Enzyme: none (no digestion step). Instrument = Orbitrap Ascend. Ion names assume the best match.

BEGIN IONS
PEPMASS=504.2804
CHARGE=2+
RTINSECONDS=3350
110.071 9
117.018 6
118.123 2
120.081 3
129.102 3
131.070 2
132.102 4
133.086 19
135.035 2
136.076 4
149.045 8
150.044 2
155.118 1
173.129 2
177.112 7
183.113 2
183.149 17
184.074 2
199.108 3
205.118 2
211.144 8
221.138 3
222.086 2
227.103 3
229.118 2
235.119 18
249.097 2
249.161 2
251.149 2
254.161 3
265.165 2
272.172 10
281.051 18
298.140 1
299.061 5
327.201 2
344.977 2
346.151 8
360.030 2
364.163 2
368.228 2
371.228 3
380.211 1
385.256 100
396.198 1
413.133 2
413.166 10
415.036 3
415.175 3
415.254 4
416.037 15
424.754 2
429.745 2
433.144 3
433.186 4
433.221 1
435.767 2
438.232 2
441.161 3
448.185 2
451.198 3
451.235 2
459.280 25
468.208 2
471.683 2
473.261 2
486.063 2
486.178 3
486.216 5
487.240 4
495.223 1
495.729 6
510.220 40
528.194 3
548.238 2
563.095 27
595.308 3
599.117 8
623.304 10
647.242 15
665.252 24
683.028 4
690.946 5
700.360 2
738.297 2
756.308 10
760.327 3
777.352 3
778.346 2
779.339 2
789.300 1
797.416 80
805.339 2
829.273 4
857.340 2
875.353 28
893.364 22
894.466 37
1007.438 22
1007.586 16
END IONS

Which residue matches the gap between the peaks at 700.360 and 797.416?
A residue mass of 97.053, that of proline (P), matches the observed gap of 97.056.

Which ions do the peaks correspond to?
132.102 is y1, 183.149 is a2, 211.144 is b2, 298.140 is internal PEA, 368.228 is y3-NH3, 385.256 is y3, 413.166 is internal PEAD, 510.220 is internal PPEAD, 595.308 is a6, 623.304 is b6, 700.360 is y6, 797.416 is y7, 894.466 is y8

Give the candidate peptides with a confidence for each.
LPPEADPRL (0.99)